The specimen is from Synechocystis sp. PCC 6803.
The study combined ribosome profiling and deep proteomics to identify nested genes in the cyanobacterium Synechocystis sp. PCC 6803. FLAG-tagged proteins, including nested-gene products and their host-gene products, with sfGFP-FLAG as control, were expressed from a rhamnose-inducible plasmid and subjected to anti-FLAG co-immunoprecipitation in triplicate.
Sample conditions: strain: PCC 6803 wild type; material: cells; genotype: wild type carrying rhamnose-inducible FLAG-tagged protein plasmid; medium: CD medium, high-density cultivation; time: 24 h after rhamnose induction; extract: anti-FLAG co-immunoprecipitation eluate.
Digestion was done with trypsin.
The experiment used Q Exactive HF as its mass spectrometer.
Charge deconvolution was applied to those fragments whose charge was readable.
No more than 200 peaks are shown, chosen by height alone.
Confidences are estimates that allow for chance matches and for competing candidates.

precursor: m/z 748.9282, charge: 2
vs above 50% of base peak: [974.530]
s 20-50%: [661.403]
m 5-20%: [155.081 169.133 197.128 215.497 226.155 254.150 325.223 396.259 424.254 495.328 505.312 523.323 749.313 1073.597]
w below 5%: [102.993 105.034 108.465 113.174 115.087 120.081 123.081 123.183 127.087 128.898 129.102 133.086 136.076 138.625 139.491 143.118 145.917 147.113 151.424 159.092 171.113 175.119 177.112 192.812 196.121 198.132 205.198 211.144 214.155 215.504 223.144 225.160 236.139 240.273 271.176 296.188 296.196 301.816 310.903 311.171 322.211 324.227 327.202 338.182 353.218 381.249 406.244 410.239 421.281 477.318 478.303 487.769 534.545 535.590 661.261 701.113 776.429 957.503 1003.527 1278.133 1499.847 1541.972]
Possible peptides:
1. GLGPVVPTDPLIYR: very strong
Monoisotopic mass: 1495.8399 Da; Matched intensity: 74%; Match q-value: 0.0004; Measured neutral mass: 1495.842 Da; Order not fixed by the main ion series: G1-L2, G3-V5, P7-T8, P10-I12
Fragment annotation:
127.087,int(GP-CO)
136.076,Y immonium
143.118,a2
155.081,int(GP)
169.133,int(PV-CO)
171.113,b2
175.119,y1
197.128,int(PV)
198.132,int(PV) isotope
211.144,int(PL)
254.150,int(GPV)
296.196,int(PVV)
324.227,int(PLI)
338.182,y2
353.218,int(GPVV)
396.259,a5
406.244,b5-H2O
424.254,b5
487.769,y8++
495.328,a6
505.312,b6-H2O
523.323,b6
661.403,y5
776.429,y6
957.503,y8-NH3
974.530,y8
1073.597,y9